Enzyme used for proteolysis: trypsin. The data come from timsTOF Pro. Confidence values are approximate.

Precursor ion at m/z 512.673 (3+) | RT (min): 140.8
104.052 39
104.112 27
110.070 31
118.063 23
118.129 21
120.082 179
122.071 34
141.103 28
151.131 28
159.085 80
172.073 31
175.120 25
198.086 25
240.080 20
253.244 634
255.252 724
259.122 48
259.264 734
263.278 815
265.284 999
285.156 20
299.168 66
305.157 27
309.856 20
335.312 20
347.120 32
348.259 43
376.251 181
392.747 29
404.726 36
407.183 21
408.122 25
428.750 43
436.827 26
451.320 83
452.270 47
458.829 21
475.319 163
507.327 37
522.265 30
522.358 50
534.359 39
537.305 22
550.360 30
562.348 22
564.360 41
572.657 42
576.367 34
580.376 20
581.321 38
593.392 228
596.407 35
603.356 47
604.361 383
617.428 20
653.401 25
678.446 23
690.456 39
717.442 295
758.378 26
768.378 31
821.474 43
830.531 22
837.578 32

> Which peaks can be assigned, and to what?
348.259 is a1, 376.251 is b1, 451.320 is y1, 475.319 is b2, 522.358 is y2, 576.367 is a3, 593.392 is y3, 604.361 is b3, 717.442 is b4, 830.531 is b5

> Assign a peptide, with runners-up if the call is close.
(tmtpro)-AVELLLAAK(tmtpro)
Chance of being right: 99%

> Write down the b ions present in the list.
b1, b2, b3, b4 and b5.